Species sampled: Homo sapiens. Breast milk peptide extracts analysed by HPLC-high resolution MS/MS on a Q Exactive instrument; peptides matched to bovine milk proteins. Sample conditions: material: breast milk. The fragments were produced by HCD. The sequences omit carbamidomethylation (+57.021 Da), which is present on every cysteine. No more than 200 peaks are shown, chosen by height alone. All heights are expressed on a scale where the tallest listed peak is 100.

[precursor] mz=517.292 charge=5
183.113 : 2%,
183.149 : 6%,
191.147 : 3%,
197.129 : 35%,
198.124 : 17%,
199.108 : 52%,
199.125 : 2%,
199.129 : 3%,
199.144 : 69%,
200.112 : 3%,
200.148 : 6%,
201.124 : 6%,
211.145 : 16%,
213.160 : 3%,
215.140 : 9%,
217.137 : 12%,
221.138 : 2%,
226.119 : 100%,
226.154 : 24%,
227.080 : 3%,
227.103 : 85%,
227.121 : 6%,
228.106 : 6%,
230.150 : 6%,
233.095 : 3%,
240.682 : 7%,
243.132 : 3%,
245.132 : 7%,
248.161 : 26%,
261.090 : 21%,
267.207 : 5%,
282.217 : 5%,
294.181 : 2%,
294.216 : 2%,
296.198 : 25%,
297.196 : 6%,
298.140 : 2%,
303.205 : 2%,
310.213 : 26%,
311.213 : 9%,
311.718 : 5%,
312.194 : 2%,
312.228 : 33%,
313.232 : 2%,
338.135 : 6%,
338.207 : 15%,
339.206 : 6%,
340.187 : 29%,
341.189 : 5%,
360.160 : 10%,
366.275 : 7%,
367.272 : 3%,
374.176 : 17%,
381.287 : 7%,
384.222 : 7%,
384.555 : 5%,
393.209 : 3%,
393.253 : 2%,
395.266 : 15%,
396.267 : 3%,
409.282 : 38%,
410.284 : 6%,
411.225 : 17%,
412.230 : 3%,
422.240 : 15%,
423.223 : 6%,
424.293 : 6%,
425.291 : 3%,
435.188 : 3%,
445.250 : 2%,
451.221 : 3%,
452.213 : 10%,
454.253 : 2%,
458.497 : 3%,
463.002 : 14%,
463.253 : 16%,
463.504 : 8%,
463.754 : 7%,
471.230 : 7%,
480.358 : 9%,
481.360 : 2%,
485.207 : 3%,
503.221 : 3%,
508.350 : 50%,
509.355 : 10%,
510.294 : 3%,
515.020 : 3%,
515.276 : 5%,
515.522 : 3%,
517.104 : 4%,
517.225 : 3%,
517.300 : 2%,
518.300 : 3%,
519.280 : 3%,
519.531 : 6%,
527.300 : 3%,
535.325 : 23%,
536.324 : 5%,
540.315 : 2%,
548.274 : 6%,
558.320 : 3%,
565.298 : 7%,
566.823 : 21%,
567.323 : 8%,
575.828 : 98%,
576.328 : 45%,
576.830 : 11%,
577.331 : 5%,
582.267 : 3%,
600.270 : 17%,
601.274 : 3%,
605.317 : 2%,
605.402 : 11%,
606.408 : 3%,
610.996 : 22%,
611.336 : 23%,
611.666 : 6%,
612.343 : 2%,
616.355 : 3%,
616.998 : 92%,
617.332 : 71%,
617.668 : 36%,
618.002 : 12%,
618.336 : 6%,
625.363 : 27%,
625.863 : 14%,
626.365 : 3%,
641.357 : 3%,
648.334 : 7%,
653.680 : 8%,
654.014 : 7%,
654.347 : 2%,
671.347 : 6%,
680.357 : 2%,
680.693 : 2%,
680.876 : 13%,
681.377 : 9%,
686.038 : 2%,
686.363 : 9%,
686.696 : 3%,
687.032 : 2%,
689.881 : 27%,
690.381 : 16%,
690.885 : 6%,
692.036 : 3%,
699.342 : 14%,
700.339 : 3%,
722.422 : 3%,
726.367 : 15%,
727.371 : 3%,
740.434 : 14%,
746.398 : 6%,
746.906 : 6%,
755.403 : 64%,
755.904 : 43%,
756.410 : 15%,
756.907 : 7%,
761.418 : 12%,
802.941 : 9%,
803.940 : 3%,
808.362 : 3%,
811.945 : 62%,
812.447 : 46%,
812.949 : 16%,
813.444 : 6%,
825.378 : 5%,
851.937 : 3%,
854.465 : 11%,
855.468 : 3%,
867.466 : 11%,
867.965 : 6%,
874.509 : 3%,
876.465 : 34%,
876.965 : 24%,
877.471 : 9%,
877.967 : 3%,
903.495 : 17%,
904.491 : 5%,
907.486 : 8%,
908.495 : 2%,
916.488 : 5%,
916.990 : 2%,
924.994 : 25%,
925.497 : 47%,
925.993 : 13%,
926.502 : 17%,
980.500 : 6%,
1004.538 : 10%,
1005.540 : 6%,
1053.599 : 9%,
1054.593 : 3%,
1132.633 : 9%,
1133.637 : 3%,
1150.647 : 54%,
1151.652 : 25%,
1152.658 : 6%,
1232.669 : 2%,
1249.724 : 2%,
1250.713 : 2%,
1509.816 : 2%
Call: VVLPVPQPEIMEVPKAKDTVYTK isolated at M+1 90%
Modifications: none | Molecular formula: C119H197N27O34S | Calculated mass: 2580.4237 Da | Explained intensity: 81% | Backbone bonds with an ion: 19 of 22 | Taxon: Homo sapiens | Residues whose order the peaks leave open: D18-T19, T22-K23
Peak assignments: 183.11 [int. TV-18] | 183.15 [int. LP-28] | 197.13 [int. PV] | 198.12 [int. PQ-28] | 199.11 [int. PE-28] | 199.13 [int. PQ-28 iso1] | 199.13 [int. PQ-28 iso1] | 199.14 [b2] | 200.15 [b2 iso1] | 201.12 [int. TV] | 211.15 [int. LP] | 213.16 [int. VL] | 215.14 [int. EI-28] | 217.14 [int. IM-28] | 226.12 [int. PQ] | 226.15 [int. PK] | 227.10 [int. PE] | 228.11 [int. PE iso1] | 230.15 [y2-18] | 233.10 [int. ME-28] | 243.13 [int. EI] | 245.13 [int. IM] | 248.16 [y2] | 261.09 [int. ME] | 294.18 [int. PVP] | 294.22 [b3-18] | 310.21 [int. VLP] | 311.21 [int. VLP iso1] | 312.23 [b3] | 313.23 [b3 iso1] | 340.19 [int. PEI] | 341.19 [int. PEI iso1] | 360.16 [int. MEV] | 374.18 [int. EIM] | 381.29 [a4] | 384.22 [y10^3+] | 384.56 [y10^3+ iso1] | 393.21 [y3-18] | 409.28 [b4] | 410.28 [b4 iso1] | 411.23 [y3] | 412.23 [y3 iso1] | 422.24 [int. PVPQ] | 425.29 [int. PKAK] | 452.21 [int. PQPE] | 454.25 [y8-18^2+] | 463.25 [y8^2+] | 463.75 [y8^2+ iso1] | 471.23 [int. PEIM] | 480.36 [a5] | 481.36 [a5 iso1] | 503.22 [int. EIME] | 508.35 [b5] | 509.36 [b5 iso1] | 510.29 [y4] | 527.30 [y9^2+] | 540.32 [int. PKAKD] | 565.30 [int. PQPEI] | 566.82 [y10-18^2+] | 567.32 [y10-18^2+ iso1] | 575.83 [y10^2+] | 576.33 [y10^2+ iso1] | 576.83 [y10^2+ iso2] | 577.33 [y10^2+ iso3] | 600.27 [int. PEIME] | 601.27 [int. PEIME iso1] | 605.40 [b6] | 606.41 [b6 iso1] | 616.36 [y11-18^2+] | 617.00 [y16^3+] | 617.33 [y16^3+ iso1] | 617.67 [y16^3+ iso2] | 618.00 [y16^3+ iso3] | 625.36 [y11^2+] | 625.86 [y11^2+ iso1] | 626.37 [y11^2+ iso2] | 648.33 [int. PVPQPE] | 680.88 [y12-18^2+] | 681.38 [y12-18^2+ iso1] | 689.88 [y12^2+] | 690.38 [y12^2+ iso1] | 690.89 [y12^2+ iso2] | 692.04 [y18^3+] | 699.34 [int. PEIMEV] | 700.34 [int. PEIMEV iso1] | 726.37 [y6] | 727.37 [y6 iso1] | 746.40 [y13-18^2+] | 755.40 [y13^2+] | 755.90 [y13^2+ iso1] | 756.41 [y13^2+ iso2] | 756.91 [y13^2+ iso3] | 802.94 [y14-18^2+] | 811.95 [y14^2+] | 812.45 [y14^2+ iso1] | 812.95 [y14^2+ iso2] | 813.44 [y14^2+ iso3] | 854.47 [y7] | 855.47 [y7 iso1] | 867.47 [y15-18^2+] | 867.97 [y15-18^2+ iso1] | 876.47 [y15^2+] | 876.97 [y15^2+ iso1] | 877.47 [y15^2+ iso2] | 877.97 [y15^2+ iso3] | 907.49 [y8-18] | 908.50 [y8-18 iso1] | 916.49 [y16-17^2+] | 916.99 [y16-17^2+ iso1] | 924.99 [y16^2+] | 925.50 [y8] | 926.50 [y8 iso1] | 980.50 [y17-17^2+] | 1053.60 [y9] | 1054.59 [y9 iso1] | 1132.63 [y10-18] | 1133.64 [y10-18 iso1] | 1150.65 [y10] | 1151.65 [y10 iso1] | 1152.66 [y10 iso2] | 1249.72 [y11]